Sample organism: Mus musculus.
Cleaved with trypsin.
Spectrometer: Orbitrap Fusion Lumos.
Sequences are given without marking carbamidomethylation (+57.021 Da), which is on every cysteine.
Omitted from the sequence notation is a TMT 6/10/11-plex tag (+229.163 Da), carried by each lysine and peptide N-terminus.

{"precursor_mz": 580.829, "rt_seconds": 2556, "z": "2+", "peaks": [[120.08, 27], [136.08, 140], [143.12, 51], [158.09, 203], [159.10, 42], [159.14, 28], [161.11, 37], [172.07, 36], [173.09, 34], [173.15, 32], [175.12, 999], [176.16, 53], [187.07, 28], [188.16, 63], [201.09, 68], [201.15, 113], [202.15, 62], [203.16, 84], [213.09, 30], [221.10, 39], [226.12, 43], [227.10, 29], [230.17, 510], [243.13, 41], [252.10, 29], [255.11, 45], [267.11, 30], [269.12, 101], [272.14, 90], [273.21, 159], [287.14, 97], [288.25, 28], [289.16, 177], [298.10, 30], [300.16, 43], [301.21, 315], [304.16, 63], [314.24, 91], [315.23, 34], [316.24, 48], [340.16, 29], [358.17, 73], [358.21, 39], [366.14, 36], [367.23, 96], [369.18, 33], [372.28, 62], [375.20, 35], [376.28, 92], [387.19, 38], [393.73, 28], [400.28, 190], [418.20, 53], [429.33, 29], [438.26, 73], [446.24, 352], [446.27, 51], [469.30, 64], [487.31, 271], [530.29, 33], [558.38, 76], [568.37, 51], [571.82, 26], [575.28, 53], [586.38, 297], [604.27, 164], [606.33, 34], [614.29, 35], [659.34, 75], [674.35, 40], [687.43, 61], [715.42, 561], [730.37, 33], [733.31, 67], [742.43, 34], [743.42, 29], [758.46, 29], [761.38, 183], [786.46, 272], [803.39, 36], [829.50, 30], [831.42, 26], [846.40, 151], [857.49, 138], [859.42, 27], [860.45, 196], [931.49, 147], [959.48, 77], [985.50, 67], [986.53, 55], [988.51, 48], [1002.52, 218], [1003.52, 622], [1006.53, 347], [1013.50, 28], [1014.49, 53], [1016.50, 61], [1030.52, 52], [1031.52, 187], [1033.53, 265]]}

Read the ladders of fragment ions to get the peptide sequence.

With m/z 580.829 and charge 2+, the precursor has a neutral mass of 1159.643 Da.

y ladder from the C-terminus, baseline water + proton = 19.018:
y1 175.12: +156.10 = R
y2 304.16: +129.04 = E
y3 375.20: +71.04 = A
y4 446.24: +71.04 = A
y5 575.28: +129.04 = E
y6 674.35: +99.07 = V
y7 761.38: +87.03 = S
y8 860.45: +99.07 = V
What remains between the final y ion and the whole peptide (MH+)? 300.20 = A with the terminal +229.16

Here is the b series, read from the N-terminus and starting from a proton (1.007):
b1 301.21: +300.20 = A with the terminal +229.16
b2 400.28: +99.07 = V
b3 487.31: +87.03 = S
b4 586.38: +99.07 = V
b5 715.42: +129.04 = E
b6 786.46: +71.04 = A
b7 857.49: +71.03 = A
b8 986.53: +129.04 = E
Last b ion to whole peptide (MH+, less water): 156.11 = R

This spectrum was matched to AVSVEAAER, which has a computed mass of 1159.640 Da.

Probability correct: 0.99
Identified fragments: 158.09 [y1-NH3] | 173.09 [EA-CO internal] | 175.12 [y1] | 201.09 [EA internal] | 230.17 [intact tag] | 273.21 [a1] | 287.14 [y2-NH3] | 300.16 [VEA internal] | 301.21 [b1] | 304.16 [y2] | 358.17 [y3-NH3] | 372.28 [a2] | 375.20 [y3] | 387.19 [SVEA internal] | 400.28 [b2] | 446.24 [y4] | 469.30 [b3-H2O] | 487.31 [b3] | 558.38 [a4] | 568.37 [b4-H2O] | 571.82 [precursor-H2O++] | 575.28 [y5] | 586.38 [b4] | 674.35 [y6] | 687.43 [a5] | 715.42 [b5] | 758.46 [a6] | 761.38 [y7] | 786.46 [b6] | 829.50 [a7] | 857.49 [b7] | 860.45 [y8] | 986.53 [b8]